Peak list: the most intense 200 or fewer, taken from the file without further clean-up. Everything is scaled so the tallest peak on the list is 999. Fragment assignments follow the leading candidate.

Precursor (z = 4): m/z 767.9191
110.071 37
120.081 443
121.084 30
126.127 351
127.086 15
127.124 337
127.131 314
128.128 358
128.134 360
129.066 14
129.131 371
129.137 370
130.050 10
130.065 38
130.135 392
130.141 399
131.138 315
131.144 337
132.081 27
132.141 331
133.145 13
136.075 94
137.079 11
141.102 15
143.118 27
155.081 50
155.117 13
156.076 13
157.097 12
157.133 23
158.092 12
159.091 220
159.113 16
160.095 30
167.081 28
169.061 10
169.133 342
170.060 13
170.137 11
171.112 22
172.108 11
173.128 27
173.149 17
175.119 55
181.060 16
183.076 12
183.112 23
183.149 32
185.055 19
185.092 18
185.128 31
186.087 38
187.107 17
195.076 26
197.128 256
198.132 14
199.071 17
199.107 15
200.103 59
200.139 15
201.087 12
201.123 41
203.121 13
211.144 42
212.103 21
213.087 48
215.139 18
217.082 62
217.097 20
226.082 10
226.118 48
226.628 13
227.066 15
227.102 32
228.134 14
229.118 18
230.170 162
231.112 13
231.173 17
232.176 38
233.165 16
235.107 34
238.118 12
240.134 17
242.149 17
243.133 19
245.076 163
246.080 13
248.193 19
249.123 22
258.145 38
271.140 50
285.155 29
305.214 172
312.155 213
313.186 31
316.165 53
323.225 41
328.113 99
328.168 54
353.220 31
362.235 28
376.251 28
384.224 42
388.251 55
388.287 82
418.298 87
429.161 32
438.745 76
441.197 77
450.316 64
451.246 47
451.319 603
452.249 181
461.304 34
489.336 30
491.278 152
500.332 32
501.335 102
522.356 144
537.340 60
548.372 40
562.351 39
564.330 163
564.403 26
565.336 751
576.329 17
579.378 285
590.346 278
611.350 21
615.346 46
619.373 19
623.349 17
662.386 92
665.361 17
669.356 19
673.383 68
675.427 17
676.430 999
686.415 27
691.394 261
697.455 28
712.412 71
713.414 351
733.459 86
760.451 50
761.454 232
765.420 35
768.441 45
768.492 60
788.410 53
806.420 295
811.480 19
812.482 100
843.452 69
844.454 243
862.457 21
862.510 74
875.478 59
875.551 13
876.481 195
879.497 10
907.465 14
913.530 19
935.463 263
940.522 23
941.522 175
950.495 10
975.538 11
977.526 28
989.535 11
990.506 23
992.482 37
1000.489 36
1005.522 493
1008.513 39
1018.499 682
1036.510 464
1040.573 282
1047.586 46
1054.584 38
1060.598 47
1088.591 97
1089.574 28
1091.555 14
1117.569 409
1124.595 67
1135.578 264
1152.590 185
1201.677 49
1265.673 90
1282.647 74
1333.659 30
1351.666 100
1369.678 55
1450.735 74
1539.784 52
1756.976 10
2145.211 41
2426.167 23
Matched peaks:
y1 +K[TMTpro] 451.319
y2 +A 522.356
y3 +G 579.378
y4 +P 676.430
y5 +W 862.510
y7 +GQ 1047.586
y10 2+ +QAV 673.383
b1 +[TMTpro]-G 362.235
b2 +E 491.278
b3 +V 590.346
b4 +T 691.394
b5 +D 806.420
b6 +E 935.463
b7 +T 1036.510
b8 +V 1135.578
b9 +F 1282.647
b10 +S 1369.678
b12 +VA 1539.784
b5-H2O 788.410
b7-H2O 1018.499
b8-H2O 1117.569
b10-H2O 1351.666
b11-H2O 1450.735
a3 562.351
a6 907.465
a7 1008.513
internal-PG-CO 127.086
internal-GA 129.066
internal-VA-CO 143.118
internal-PG 155.081
internal-VG 157.097
internal-AL-CO 157.133
internal-GQ-CO 158.092
internal-SV-CO 159.113
internal-VA 171.112
internal-AQ-CO 172.108
internal-VT-CO 173.128
internal-VT-H2O 183.112
internal-AL 185.128
internal-GQ 186.087
internal-SV 187.107
internal-TD-H2O 199.071
internal-AQ 200.103
internal-VT 201.123
internal-TD 217.082
internal-FS-H2O 217.097
internal-PGA 226.118
internal-DE-H2O 227.066
internal-AVG 228.134
internal-EV 229.118
internal-FS 235.107
internal-SVA-H2O 240.134
internal-DE 245.076
internal-SVA 258.145
internal-AQA 271.140
internal-VGQ 285.155
internal-LAQ 313.186
internal-ALAQ 384.224
imm. F 120.081
imm. W 159.091
intact tag 305.214
tag reporter 126.127
tag reporter 127.124
tag reporter 127.131
tag reporter 128.128
tag reporter 128.134
tag reporter 129.131
tag reporter 129.137
tag reporter 130.135
tag reporter 130.141
tag reporter 131.138
tag reporter 131.144
tag reporter 132.141
tag reporter 133.145
imm. F isotope 121.084
imm. W isotope 160.095
internal-DE isotope 246.080
Leading candidate: [TMTpro]-GEVTDETVFSVALAQAVGQWPGAK[TMTpro]
ID confidence: 0.99
Molecular formula: C126[13C]14H220N30[15N]4O42; Calculated monoisotopic mass: 3067.6475 Da; Cleavages seen: 18 of 23; Protein: GH3 domain-containing protein (Ghdc, Q99J23); Taxon: Mus musculus; Measured neutral mass: 3067.647 Da

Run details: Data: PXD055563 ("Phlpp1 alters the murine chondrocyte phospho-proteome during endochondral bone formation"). In terms of species, the sample is from Mus musculus. Sample conditions: material: chondrocytes; extract: total protein (unenriched); fraction: 10. The digestion used trypsin. The instrument was Orbitrap Fusion Lumos.